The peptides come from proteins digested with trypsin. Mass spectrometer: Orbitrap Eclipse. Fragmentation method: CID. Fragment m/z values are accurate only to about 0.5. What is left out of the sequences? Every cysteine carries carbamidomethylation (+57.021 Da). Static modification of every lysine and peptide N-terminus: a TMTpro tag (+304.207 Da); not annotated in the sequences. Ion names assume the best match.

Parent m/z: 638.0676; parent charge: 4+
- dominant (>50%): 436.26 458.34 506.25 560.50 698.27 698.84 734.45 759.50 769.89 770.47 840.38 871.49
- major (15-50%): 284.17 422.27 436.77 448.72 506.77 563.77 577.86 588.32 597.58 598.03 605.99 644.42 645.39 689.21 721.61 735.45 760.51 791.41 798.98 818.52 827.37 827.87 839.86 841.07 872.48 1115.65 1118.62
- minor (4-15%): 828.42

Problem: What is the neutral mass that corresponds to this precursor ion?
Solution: 2548.241 Da, where the mass equals 4 times (m/z − 1.00728).

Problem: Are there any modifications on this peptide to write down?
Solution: No, none to report.

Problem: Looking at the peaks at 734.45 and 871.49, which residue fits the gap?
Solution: The difference is 137.04, which corresponds to histidine (H), residue mass 137.06.

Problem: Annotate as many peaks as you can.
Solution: y4 (458.34) | y5 (644.42) | y6 (759.50) | y7(2+) (448.72) | y8(2+) (506.25) | y9(2+) (563.77) | y12(2+) (698.84) | y13(2+) (791.41) | y14(2+) (840.38) | y14(3+) (560.50) | y15(3+) (605.99) | b5 (734.45) | b6 (871.49) | b6(2+) (436.26) | b8(2+) (577.86) | b12(2+) (769.89) | b13(2+) (827.37) | b14(3+) (598.03) | b4-17 (588.32) | b13-18(2+) (818.52) | y5 isotope (645.39) | b5 isotope (735.45) | y6 isotope (760.51) | b6 isotope (872.48)

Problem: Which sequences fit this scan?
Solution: GVSGEHPWPTADDHDWALVR [very strong, 99%]

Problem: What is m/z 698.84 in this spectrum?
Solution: Peak at m/z 698.84, assigned y12(2+): the last 12 residues (PTADDHDWALVR), charge 2+.

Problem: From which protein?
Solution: Probable allantoicase (alc, A0A291QJ86), residues 89 to 108.